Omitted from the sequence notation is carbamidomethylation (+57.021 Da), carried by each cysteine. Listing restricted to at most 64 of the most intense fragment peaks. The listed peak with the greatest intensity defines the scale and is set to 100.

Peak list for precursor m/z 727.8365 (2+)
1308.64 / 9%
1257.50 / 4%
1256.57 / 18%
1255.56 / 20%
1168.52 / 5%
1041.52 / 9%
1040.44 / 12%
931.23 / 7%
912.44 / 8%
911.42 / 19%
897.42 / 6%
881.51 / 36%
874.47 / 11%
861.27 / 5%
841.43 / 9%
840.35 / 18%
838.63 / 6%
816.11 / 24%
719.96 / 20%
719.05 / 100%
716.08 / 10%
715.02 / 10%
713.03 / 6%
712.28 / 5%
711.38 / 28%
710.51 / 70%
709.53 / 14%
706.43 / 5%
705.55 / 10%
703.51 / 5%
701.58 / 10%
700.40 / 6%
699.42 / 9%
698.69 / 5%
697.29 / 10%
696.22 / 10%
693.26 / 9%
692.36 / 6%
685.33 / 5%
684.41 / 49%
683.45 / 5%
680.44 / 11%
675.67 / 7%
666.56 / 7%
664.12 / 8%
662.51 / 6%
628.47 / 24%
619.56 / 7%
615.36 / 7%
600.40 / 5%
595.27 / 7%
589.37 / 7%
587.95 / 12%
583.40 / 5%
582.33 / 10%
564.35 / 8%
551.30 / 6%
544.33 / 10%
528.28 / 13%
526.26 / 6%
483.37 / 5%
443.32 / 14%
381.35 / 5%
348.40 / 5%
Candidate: AQSQEACETFGVK - 99%
Chemical formula: C60H95N17O23S
Calculated monoisotopic mass: 1453.6507 Da
Bond coverage: 9 of 12
Species: Magallana gigas
Observed mass: 1453.658 Da
Order taken from the database: T9-V12
Matched peaks: 526.26 [b5-H2O], 544.33 [b5], 551.30 [y5], 615.36 [b6], 628.47 [y11 2+], 680.44 [y6], 692.36 [y12 2+], 719.05 [p-H2O 2+], 840.35 [y7], 841.43 [y7 iso1], 911.42 [y8], 912.44 [y8 iso1], 1040.44 [y9], 1041.52 [y9 iso1], 1168.52 [y10], 1255.56 [y11], 1256.57 [y11 iso1], 1308.64 [b12]

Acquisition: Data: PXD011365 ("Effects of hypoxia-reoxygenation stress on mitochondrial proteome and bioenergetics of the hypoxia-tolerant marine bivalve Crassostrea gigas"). Sample: Magallana gigas. Sample details: material: gill mitochondria; extract: phosphoprotein-enriched mitochondrial proteins. Digestion: trypsin. MS2 resolution: low (0.5 m/z tolerance).